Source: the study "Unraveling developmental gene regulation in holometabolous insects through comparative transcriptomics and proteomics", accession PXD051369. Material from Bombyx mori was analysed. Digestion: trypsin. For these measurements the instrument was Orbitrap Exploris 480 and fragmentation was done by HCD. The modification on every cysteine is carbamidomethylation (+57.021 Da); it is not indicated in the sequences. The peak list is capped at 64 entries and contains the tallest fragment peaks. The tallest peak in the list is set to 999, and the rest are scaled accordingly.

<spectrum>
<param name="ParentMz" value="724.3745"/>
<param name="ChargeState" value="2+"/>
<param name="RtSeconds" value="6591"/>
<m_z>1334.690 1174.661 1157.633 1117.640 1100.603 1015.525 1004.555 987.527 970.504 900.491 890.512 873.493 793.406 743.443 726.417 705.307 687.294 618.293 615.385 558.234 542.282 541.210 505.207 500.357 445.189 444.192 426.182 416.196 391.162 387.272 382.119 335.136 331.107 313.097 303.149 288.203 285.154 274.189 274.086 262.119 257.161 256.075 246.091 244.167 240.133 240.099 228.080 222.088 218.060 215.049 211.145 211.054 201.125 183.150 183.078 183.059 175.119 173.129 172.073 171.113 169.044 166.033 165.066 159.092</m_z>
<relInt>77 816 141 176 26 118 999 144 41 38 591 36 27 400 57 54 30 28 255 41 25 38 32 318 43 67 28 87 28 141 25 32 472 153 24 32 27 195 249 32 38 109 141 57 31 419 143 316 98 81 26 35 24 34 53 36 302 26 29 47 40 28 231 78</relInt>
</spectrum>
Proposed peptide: [Acetyl]-ACGLNFQDLIVR
Conf.: 80%
Alternative assignments: none of these 20%
Neutral mass: 1446.734 Da
Fragment matches: 171.113 -> internal GL | 175.119 -> y1 | 218.060 -> internal CG | 246.091 -> a2 | 256.075 -> b2-H2O | 257.161 -> y2-NH3 | 262.119 -> internal NF | 274.086 -> b2 | 274.189 -> y2 | 285.154 -> internal GLN | 313.097 -> b3-H2O | 331.107 -> b3 | 387.272 -> y3 | 391.162 -> internal FQD | 416.196 -> a4 | 426.182 -> b4-H2O | 444.192 -> b4 | 445.189 -> internal CGLN | 500.357 -> y4 | 505.207 -> internal NFQD | 541.210 -> b5-NH3 | 558.234 -> b5 | 615.385 -> y5 | 687.294 -> b6-H2O | 705.307 -> b6 | 726.417 -> y6-NH3 | 743.443 -> y6 | 873.493 -> y7-NH3 | 890.512 -> y7 | 987.527 -> y8-NH3 | 1004.555 -> y8 | 1100.603 -> y9-NH3 | 1117.640 -> y9 | 1157.633 -> y10-NH3 | 1174.661 -> y10 | 1334.690 -> y11